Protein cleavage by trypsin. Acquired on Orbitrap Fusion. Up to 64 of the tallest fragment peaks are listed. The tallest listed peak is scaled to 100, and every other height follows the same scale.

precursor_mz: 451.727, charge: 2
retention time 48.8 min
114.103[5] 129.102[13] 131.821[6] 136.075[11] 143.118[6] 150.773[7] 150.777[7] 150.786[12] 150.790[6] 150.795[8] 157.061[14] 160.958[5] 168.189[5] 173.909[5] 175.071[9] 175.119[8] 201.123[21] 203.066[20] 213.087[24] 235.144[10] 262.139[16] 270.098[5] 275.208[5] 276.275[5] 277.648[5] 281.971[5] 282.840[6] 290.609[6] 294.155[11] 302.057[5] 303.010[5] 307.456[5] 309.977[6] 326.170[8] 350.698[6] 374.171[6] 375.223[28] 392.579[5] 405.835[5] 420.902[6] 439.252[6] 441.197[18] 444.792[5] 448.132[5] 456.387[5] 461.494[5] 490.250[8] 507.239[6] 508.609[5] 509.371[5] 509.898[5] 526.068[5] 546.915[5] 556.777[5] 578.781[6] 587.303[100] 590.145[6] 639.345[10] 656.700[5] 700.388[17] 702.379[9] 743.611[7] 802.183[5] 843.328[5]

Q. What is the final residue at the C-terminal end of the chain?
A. Lysine, K.

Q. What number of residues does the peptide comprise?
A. Its length is 8 residues.

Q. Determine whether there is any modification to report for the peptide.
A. No, there is none to report.

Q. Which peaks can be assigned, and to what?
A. y2+ +DK (262.139), y3+ +I (375.223), y4+ +D (490.250), y5+ +P (587.303), y5++ (294.155), y6+ +I (700.388), y6++ (350.698), b2+ +SD (203.066), y1-H2O+ (129.102), a2+ (175.071), int DIP (326.170), int IPDI (439.252), int DIPD (441.197)

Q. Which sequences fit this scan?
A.
  SDIPDIDK (confidence 0.99)